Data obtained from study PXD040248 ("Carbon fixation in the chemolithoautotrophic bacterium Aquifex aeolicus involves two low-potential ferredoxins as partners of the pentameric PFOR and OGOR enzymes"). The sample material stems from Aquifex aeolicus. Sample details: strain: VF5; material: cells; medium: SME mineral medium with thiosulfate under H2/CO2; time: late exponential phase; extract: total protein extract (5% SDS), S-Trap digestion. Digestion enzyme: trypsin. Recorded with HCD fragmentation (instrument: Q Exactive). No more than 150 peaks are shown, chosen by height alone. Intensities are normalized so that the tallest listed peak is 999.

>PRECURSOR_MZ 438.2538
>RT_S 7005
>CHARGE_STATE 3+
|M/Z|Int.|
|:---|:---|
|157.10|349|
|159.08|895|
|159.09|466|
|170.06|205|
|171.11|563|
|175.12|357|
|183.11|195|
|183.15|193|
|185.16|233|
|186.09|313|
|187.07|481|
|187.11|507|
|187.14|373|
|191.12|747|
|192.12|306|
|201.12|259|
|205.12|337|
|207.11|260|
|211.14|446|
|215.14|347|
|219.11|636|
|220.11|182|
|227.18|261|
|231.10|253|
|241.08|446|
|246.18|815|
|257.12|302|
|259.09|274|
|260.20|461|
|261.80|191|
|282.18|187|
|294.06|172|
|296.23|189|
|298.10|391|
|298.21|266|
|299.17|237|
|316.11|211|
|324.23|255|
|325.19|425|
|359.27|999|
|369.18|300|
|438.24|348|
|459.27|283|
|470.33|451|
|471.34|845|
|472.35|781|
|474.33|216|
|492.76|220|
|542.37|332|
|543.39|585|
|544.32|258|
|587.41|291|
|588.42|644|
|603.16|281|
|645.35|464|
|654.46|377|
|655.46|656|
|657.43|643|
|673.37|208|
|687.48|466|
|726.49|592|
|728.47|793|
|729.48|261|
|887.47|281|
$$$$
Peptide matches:
1. GIEEGVANAILVK - confident, 99%
Modified residues: none
Error: -0.2 ppm
Share of listed intensity explained: 24%
Cleavages seen: 7 of 12
Protein: Enolase (eno, O66778)
Neutral mass: 1311.740 Da
Ions assigned: 171.11: b2 | 246.18: y2 | 257.12: int. ANA | 298.21: int. AIL | 299.17: int. NAI | 359.27: y3 | 472.35: y4 | 543.39: y5 | 657.43: y6 | 728.47: y7 | 729.48: y7 M+1